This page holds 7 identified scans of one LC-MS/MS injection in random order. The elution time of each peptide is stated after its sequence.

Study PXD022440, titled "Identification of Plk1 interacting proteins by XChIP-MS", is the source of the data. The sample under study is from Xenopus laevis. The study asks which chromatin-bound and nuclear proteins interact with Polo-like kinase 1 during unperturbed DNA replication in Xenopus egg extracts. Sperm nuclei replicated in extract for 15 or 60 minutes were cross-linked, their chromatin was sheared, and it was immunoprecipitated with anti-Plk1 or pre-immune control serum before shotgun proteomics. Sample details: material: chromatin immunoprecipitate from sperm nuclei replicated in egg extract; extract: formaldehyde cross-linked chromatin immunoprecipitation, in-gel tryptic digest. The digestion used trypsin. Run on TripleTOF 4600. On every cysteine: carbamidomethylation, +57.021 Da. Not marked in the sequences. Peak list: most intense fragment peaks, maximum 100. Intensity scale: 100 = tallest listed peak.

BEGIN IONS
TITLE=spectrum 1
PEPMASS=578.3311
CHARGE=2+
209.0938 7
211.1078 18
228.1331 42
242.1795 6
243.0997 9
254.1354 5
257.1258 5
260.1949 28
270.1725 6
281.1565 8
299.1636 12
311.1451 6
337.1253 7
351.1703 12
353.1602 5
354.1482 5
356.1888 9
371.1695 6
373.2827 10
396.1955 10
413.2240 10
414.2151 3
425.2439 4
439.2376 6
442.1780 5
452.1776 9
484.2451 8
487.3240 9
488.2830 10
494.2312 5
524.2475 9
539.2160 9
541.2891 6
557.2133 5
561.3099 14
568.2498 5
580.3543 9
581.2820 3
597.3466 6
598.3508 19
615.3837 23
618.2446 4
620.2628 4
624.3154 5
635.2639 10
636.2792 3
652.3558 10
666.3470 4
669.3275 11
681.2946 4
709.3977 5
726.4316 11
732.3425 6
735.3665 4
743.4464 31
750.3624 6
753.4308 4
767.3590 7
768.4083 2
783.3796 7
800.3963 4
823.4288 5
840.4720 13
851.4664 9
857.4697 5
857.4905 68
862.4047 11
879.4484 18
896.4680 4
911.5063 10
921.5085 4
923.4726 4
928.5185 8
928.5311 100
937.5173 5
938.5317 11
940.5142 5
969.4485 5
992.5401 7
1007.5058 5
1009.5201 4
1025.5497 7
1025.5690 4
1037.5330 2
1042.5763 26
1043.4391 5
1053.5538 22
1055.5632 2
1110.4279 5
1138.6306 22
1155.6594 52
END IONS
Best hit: LNANQQNILK 0.99
Ions assigned: 260.1949 [y2+ +LK], 373.2827 [y3+ +I], 487.3240 [y4+ +N], 615.3837 [y5+ +Q], 743.4464 [y6+ +Q], 857.4905 [y7+ +N], 928.5185 [y8+ +A], 1042.5763 [y9+ +N], 228.1331 [b2+ +LN], 669.3275 [b6+], 783.3796 [b7+ +N], 896.4680 [b8+ +I], 598.3508 [y5-NH3+], 840.4720 [y7-NH3+], 911.5063 [y8-NH3+], 1025.5497 [y9-NH3+], 211.1078 [b2-NH3+], 281.1565 [b3-H2O+], 396.1955 [b4-NH3+], 524.2475 [b5-NH3+], 879.4484 [b8-NH3+], 1155.6594 [parent+], 371.1695 [NQQ internal]
RT: 49.1 min

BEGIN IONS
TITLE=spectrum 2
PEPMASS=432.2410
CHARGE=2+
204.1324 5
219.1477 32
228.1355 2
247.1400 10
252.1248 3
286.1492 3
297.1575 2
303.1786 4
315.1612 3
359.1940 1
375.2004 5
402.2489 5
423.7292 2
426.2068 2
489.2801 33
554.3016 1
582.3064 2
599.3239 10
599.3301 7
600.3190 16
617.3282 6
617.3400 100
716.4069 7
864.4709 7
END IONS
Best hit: FVQSVQR 0.99
Ions assigned: 303.1786 [y2+ +QR], 402.2489 [y3+ +V], 489.2801 [y4+ +S], 617.3400 [y5+ +Q], 716.4069 [y6+ +V], 375.2004 [b3+ +FVQ], 286.1492 [y2-NH3+], 599.3239 [y5-H2O+], 600.3190 [y5-NH3+], 219.1477 [a2+], 423.7292 [parent-NH3++], 228.1355 [VQ internal]
RT: 28.5 min

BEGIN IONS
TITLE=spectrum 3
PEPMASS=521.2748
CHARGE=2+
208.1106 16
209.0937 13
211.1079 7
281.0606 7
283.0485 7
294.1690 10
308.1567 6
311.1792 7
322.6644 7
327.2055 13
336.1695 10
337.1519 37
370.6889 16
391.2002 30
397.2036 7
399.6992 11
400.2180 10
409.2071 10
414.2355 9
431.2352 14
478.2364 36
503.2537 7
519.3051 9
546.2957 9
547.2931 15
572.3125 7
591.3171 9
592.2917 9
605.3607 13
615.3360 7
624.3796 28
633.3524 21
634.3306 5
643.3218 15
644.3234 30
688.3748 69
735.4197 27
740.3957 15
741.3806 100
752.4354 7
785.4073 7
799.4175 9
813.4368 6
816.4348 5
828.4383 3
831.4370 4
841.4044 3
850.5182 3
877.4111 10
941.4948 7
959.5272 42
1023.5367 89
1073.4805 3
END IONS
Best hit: QPQPISPM(ox)K 0.99
Ions assigned: 391.2002 [y3+ +PM(ox)K], 478.2364 [y4+ +S], 591.3171 [y5+ +I], 688.3748 [y6+ +P], 816.4348 [y7+ +Q], 327.2055 [y3-CH4SO+], 414.2355 [y4-CH4SO+], 624.3796 [y6-CH4SO+], 752.4354 [y7-CH4SO+], 208.1106 [b2-H2O+], 209.0937 [b2-NH3+], 336.1695 [b3-H2O+], 337.1519 [b3-NH3+], 547.2931 [b5-NH3+], 831.4370 [b8-CH4SO+]
RT: 29.1 min

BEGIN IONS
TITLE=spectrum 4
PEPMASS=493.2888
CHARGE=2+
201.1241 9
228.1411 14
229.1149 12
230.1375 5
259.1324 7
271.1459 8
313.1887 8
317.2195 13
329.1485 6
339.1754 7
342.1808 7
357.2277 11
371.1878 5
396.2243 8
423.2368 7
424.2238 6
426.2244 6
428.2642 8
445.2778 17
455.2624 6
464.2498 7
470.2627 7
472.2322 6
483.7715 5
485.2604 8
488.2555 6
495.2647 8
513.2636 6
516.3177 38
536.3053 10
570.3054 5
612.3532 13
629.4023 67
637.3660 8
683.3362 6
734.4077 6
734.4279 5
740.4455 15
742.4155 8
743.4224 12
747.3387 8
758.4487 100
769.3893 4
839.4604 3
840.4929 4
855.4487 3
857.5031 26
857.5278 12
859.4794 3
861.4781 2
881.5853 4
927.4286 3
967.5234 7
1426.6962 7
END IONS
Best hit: GAVELAQAVK 0.99
Ions assigned: 317.2195 [y3+ +AVK], 445.2778 [y4+ +Q], 516.3177 [y5+ +A], 629.4023 [y6+ +L], 758.4487 [y7+ +E], 857.5031 [y8+ +V], 470.2627 [b5+], 839.4604 [b9+], 840.4929 [y8-NH3+], 313.1887 [LAQ internal]
RT: 58.6 min

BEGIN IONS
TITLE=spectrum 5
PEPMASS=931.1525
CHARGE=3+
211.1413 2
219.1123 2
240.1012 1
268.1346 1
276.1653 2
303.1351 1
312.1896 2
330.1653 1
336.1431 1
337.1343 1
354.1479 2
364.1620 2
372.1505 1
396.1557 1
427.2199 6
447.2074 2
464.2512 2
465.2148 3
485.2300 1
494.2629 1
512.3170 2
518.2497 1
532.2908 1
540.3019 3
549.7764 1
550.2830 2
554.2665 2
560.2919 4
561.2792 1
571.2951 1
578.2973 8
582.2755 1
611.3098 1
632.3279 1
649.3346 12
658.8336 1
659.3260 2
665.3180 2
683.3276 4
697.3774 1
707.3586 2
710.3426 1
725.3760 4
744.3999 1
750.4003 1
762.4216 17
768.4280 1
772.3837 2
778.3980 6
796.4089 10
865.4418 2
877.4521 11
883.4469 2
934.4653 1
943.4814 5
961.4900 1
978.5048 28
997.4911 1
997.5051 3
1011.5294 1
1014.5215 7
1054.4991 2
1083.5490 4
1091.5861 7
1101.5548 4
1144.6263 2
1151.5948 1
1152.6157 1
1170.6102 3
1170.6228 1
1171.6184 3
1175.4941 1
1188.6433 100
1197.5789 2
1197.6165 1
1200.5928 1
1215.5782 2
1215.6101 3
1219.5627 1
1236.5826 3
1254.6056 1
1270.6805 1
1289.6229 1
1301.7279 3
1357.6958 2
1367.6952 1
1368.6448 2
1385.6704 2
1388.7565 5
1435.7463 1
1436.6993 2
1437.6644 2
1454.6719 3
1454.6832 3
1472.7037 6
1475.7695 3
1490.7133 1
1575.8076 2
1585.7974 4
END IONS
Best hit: FAPEHTIFASNTSSLPITDIANSTTR 0.90
Ions assigned: 464.2512 [y4+], 578.2973 [y5+ +N], 649.3346 [y6+ +A], 762.4216 [y7+ +I], 877.4521 [y8+ +D], 978.5048 [y9+ +T], 1091.5861 [y10+ +I], 1188.6433 [y11+ +P], 1301.7279 [y12+ +L], 1388.7565 [y13+ +S], 219.1123 [b2+ +FA], 582.2755 [b5+ +PEH], 683.3276 [b6+ +T], 796.4089 [b7+ +I], 943.4814 [b8+ +F], 1014.5215 [b9+ +A], 1101.5548 [b10+ +S], 1215.6101 [b11+ +N], 658.8336 [b12++ +T], 1490.7133 [b14+ +SS], 560.2919 [y5-H2O+], 561.2792 [y5-NH3+], 744.3999 [y7-H2O+], 1170.6228 [y11-H2O+], 1171.6184 [y11-NH3+], 665.3180 [b6-H2O+], 778.3980 [b7-H2O+], 1083.5490 [b10-H2O+], 1197.5789 [b11-H2O+], 1385.6704 [b13-H2O+], 1472.7037 [b14-H2O+], 1585.7974 [b15-H2O+], 303.1351 [SNT internal], 465.2148 [PEHT internal], 725.3760 [PEHTIF internal]
RT: 122.9 min

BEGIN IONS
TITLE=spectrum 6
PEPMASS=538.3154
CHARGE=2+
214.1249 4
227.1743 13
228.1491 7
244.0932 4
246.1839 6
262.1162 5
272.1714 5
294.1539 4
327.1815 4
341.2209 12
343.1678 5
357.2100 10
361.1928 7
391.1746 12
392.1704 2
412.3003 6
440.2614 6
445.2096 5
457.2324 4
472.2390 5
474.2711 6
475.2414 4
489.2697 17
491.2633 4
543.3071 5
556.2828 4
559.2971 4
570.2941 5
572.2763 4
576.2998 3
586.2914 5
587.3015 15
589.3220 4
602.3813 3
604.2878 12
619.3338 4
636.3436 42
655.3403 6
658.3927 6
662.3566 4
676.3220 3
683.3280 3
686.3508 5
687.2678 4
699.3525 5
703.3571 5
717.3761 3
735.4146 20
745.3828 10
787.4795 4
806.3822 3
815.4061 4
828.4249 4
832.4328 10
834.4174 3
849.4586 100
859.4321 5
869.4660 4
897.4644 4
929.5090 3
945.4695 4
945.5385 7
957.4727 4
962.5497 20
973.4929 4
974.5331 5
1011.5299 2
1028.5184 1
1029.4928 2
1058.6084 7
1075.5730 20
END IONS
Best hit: LLNVFNEVK 0.99
Ions assigned: 246.1839 [y2+ +VK], 489.2697 [y4+ +NE], 636.3436 [y5+ +F], 735.4146 [y6+ +V], 849.4586 [y7+ +N], 962.5497 [y8+ +L], 227.1743 [b2+ +LL], 341.2209 [b3+ +N], 929.5090 [b8+], 357.2100 [y3-H2O+], 472.2390 [y4-NH3+], 832.4328 [y7-NH3+], 244.0932 [NE internal], 343.1678 [NEV internal], 361.1928 [NVF internal]
RT: 100.2 min

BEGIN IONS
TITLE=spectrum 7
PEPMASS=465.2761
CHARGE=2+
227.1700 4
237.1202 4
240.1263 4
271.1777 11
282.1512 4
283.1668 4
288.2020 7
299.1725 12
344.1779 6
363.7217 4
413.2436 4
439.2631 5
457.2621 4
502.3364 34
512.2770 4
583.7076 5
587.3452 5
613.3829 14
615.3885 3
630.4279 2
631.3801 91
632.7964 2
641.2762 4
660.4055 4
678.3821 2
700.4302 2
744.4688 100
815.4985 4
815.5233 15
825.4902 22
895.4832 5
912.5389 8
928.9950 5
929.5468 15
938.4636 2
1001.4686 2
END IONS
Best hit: NALETLLR 0.99
Ions assigned: 288.2020 [y2+ +LR], 502.3364 [y4+ +TL], 631.3801 [y5+ +E], 744.4688 [y6+ +L], 815.4985 [y7+ +A], 299.1725 [b3+ +NAL], 271.1777 [a3+], 929.5468 [parent+]
RT: 93.3 min